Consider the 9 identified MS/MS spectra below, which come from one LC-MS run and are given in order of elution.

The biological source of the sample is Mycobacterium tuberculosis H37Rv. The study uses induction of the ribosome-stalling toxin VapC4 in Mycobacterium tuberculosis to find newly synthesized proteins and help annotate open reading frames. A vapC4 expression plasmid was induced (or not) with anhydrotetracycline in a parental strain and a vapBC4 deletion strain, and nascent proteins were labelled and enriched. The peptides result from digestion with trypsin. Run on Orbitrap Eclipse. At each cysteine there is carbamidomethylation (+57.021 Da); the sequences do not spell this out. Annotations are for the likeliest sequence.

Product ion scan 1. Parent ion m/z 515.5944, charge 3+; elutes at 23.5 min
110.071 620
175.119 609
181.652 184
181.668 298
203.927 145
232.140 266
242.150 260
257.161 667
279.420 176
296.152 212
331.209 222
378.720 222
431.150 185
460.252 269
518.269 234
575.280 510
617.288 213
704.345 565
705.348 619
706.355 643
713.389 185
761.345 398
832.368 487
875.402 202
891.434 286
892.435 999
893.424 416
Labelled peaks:
mz,ion
175.119,y1
232.140,y2
331.209,y3
460.252,y4
575.280,y5
761.345,y7
832.368,y8
713.389,b6
Possible identities: {"IRKEGEAGEDEVGR": "99%"}
Cleavages seen: 7 of 13
Neutral mass: 1543.761 Da
Residues the ladder does not order: I1-E6, G8-E9

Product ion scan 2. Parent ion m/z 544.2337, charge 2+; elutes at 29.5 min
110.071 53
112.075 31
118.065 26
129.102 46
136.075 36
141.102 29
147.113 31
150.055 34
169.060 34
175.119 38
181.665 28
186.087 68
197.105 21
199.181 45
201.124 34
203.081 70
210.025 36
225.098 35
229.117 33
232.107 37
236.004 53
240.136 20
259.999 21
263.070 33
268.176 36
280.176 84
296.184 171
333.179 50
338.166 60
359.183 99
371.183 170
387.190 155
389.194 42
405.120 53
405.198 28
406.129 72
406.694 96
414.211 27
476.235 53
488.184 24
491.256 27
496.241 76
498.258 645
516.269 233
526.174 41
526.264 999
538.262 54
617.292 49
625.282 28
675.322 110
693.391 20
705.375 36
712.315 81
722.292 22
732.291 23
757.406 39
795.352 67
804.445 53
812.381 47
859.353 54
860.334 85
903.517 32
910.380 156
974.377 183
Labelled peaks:
mz,ion
147.113,y1
333.179,y3
496.241,y4
625.282,y5
712.315,y6
859.353,y7
974.377,y8
229.117,b2
129.102,y1-H2O
795.352,y7-CH4SO
910.380,y8-CH4SO
201.124,a2
136.075,immonium Y
Possible identities: {"IDM[+15.9949]SEYGEK": "90%"}
Cleavages seen: 7 of 8
Neutral mass: 1086.453 Da
Residues the ladder does not order: G7-E8

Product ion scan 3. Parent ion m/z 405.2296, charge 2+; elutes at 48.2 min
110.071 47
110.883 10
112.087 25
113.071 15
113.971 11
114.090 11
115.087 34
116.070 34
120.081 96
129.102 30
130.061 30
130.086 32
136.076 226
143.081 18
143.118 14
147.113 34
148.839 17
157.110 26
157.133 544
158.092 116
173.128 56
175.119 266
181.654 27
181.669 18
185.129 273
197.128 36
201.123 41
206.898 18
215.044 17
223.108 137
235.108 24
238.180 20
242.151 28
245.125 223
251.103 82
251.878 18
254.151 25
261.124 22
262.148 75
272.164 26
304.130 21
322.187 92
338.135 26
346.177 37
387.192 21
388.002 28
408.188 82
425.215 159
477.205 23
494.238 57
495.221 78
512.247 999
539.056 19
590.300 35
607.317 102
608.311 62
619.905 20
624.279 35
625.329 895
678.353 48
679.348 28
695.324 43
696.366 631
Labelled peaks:
mz,ion
175.119,y1
262.148,y2
425.215,y3
512.247,y4
625.329,y5
696.366,y6
185.129,b2
157.110,y1-H2O
158.092,y1-NH3
245.125,y2-NH3
408.188,y3-NH3
494.238,y4-H2O
495.221,y4-NH3
607.317,y5-H2O
678.353,y6-H2O
157.133,a2
173.128,internal IS-CO
201.123,internal IS
223.108,internal SY-CO
251.103,internal SY
338.135,internal SYS
112.087,immonium R-NH3
136.076,immonium Y
Possible identities: {"LAISYSR": "99%"}
Cleavages seen: 6 of 6
Neutral mass: 808.445 Da
Residues the ladder does not order: none

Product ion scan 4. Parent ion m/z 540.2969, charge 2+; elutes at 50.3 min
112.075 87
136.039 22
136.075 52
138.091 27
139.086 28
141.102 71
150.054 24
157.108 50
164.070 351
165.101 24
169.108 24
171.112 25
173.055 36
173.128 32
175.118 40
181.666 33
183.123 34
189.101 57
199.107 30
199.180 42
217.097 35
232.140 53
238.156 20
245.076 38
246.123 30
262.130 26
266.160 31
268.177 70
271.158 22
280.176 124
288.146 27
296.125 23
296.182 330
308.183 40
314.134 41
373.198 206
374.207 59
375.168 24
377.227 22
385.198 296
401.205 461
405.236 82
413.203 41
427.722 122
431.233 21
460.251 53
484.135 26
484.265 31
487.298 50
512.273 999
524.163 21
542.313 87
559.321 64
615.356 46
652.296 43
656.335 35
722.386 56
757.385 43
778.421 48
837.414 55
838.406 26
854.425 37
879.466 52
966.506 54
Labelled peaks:
mz,ion
175.118,y1
374.207,y3
487.298,y4
615.356,y5
308.183,y5(2+)
778.421,y6
879.466,y7
966.506,y8
157.108,y1-H2O
431.233,y7-H2O(2+)
173.128,a2
136.075,immonium Y
Possible identities: {"LSTYQLAQR": "90%"}
Cleavages seen: 7 of 8
Neutral mass: 1078.579 Da
Residues the ladder does not order: A7-Q8

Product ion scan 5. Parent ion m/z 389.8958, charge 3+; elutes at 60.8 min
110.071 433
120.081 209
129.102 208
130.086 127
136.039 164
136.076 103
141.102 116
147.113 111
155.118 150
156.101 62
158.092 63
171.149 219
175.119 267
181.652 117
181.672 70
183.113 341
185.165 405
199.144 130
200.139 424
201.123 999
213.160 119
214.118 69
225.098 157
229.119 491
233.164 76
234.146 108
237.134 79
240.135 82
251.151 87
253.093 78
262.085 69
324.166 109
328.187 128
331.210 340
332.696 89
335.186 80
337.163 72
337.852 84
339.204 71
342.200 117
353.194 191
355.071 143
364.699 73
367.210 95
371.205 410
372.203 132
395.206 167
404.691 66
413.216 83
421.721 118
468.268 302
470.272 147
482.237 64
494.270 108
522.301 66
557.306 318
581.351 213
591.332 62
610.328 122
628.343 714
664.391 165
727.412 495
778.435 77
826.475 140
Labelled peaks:
mz,ion
147.113,y1
234.146,y2
371.205,y3
470.272,y4
557.306,y5
628.343,y6
727.412,y7
826.475,y8
229.119,b2
342.200,b3
129.102,y1-H2O
130.086,y1-NH3
353.194,y3-H2O
610.328,y6-H2O
201.123,a2
171.149,internal VV-CO
185.165,internal IV-CO
199.144,internal VV
213.160,internal IV
225.098,internal HS
237.134,internal VH
324.166,internal SVH
328.187,internal DIV
395.206,internal ASVH
110.071,immonium H
Possible identities: {"LDIVVASVHSK": "99%"}
Cleavages seen: 9 of 10
Neutral mass: 1166.666 Da
Residues the ladder does not order: L1-D2

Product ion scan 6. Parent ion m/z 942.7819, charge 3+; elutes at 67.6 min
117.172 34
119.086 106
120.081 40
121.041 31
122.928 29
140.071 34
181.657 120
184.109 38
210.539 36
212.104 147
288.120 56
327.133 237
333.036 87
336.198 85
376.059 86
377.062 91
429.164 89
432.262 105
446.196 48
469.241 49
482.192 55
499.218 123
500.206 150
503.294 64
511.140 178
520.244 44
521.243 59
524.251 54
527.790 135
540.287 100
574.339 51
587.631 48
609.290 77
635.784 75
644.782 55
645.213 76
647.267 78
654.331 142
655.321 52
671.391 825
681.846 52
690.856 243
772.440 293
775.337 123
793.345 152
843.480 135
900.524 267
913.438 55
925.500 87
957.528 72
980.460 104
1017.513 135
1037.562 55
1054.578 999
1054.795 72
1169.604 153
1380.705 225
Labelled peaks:
mz,ion
432.262,y4
503.294,y5
574.339,y6
671.391,y7
336.198,y7(2+)
772.440,y8
843.480,y9
957.528,y10
1054.578,y11
527.790,y11(2+)
1169.604,y12
1380.705,y14
690.856,y14(2+)
1017.513,y21(2+)
446.196,b4
793.345,b7
1037.562,y11-NH3
681.846,y14-H2O(2+)
212.104,b2-H2O
429.164,b4-NH3
499.218,b5-H2O
500.206,b5-NH3
647.267,b6-NH3
775.337,b7-H2O
288.120,internal SEA
327.133,internal PND
540.287,internal PVGSQA
120.081,immonium F
Possible identities: {"QTSEAFEPVGSQANPNDPNATPAAGSIR": "90%"}
Cleavages seen: 12 of 27
Neutral mass: 2825.324 Da
Residues the ladder does not order: Q1-E4, A5-E7, P8-N14, P15-N16, G25-R28

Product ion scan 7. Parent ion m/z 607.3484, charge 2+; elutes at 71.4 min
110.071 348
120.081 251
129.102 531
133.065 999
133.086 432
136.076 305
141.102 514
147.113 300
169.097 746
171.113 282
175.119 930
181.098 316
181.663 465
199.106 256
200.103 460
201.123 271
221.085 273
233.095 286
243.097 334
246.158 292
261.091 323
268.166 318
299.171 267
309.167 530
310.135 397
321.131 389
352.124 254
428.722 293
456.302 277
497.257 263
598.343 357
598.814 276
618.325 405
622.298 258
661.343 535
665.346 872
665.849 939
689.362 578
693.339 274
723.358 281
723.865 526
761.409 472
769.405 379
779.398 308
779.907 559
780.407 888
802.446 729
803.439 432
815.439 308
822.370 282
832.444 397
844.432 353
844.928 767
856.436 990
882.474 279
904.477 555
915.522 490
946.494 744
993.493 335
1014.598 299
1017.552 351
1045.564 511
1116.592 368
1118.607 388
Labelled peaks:
mz,ion
175.119,y1
246.158,y2
618.325,y6
689.362,y7
802.446,y8
915.522,y9
1014.598,y10
200.103,b2
299.171,b3
598.343,prec-H2O(2+)
Possible identities: {"QAVILASGLDAR": "99%"}
Cleavages seen: 7 of 11
Neutral mass: 1212.682 Da
Residues the ladder does not order: Q1-A2, S7-D10

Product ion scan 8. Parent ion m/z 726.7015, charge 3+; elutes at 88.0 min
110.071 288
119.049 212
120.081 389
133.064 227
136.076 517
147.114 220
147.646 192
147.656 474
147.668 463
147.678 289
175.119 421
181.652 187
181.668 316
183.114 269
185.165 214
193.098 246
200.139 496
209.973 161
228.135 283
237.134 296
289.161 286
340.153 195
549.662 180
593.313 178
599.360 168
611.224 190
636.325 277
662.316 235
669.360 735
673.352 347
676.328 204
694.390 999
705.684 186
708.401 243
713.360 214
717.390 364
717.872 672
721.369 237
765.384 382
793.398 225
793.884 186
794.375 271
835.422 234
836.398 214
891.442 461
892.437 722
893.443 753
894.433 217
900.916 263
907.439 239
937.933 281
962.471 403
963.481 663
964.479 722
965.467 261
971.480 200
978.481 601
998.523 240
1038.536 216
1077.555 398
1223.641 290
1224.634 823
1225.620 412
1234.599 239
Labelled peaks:
mz,ion
175.119,y1
289.161,y2
907.439,y8
978.481,y9
793.398,y15(2+)
971.480,y18(2+)
237.134,b2
636.325,b12(2+)
962.471,y18-H2O(2+)
110.071,immonium H
Possible identities: {"HVENLVSGVHQALSTTTDNR": "90%"}
Cleavages seen: 6 of 19
Neutral mass: 2177.083 Da
Residues the ladder does not order: H1-V2, E3-L5, V6-Q11, L13-D18

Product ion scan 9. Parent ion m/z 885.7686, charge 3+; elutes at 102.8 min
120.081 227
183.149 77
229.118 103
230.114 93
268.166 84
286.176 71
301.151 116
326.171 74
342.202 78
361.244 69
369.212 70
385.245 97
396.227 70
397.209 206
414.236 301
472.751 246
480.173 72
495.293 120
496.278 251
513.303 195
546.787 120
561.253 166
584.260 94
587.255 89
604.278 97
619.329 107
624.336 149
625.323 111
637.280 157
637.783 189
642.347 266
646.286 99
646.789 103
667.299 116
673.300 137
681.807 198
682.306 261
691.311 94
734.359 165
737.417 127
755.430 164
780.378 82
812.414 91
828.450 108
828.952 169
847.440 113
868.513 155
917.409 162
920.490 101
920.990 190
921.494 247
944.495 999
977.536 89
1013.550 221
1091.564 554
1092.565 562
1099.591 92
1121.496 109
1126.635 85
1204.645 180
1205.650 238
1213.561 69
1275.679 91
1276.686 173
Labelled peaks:
mz,ion
361.244,y3
619.329,y5
734.359,y6
847.440,y7
944.495,y8
472.751,y8(2+)
1091.564,y9
1204.645,y10
1275.679,y11
286.176,b3
604.278,b6
691.311,b7
917.409,b9
1121.496,b11
268.166,b3-H2O
587.255,b6-NH3
673.300,b7-H2O
326.171,internal PID
584.260,internal PIDEE
120.081,immonium F
1092.565,y9 iso1
1205.650,y10 iso1
Possible identities: {"ATLGNM[+15.9949]SPEFGSTAAIFPIDEETIK": "99%"}
Cleavages seen: 13 of 24
Neutral mass: 2654.284 Da
Residues the ladder does not order: A1-L3, G4-M6, P8-E9, F10-G11, S12-A14, T23-K25